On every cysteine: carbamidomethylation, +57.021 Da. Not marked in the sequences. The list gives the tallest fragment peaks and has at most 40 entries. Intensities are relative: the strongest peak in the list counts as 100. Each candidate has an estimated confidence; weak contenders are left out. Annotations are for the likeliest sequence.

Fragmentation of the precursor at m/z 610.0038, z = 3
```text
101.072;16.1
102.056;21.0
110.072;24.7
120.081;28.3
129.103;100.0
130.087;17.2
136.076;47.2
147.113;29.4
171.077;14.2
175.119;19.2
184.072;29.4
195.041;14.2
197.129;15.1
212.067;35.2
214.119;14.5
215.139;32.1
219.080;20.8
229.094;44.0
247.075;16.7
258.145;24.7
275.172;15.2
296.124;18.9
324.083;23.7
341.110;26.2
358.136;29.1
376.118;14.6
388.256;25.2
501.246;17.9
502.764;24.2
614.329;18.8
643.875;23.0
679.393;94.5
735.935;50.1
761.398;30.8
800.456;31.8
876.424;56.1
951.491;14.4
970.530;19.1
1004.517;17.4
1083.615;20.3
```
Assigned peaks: 147.113 is y1 +K, 275.172 is y2 +Q, 388.256 is y3 +L, 643.875 is y11^2+, 679.393 is y12^2+ +A, 735.935 is y13^2+ +I, 800.456 is y14^2+ +E, 229.094 is b2 +NN, 358.136 is b3 +E, 129.103 is y1-H2O, 130.087 is y1-NH3, 258.145 is y2-NH3, 212.067 is b2-NH3, 341.110 is b3-NH3, 101.072 is imm. Q, 102.056 is imm. E
Best match: NNEIASLRADKLDLQK - 90%
Mods: none
Chemical formula: C77H134N24O27
Intensity explained: 51%
Cleavages seen: 7 of 15
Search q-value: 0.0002
From protein: Major antigen-like (LOC116302485, A0A6P8ILG1)
Position in protein: 147-162

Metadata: The sample comes from Actinia fragacea. Sample conditions: extract: SDT buffer protein extract, trypsin digest. The proteins underwent trypsin digestion. The measurements used Q Exactive HF as the mass spectrometer and HCD for fragmentation.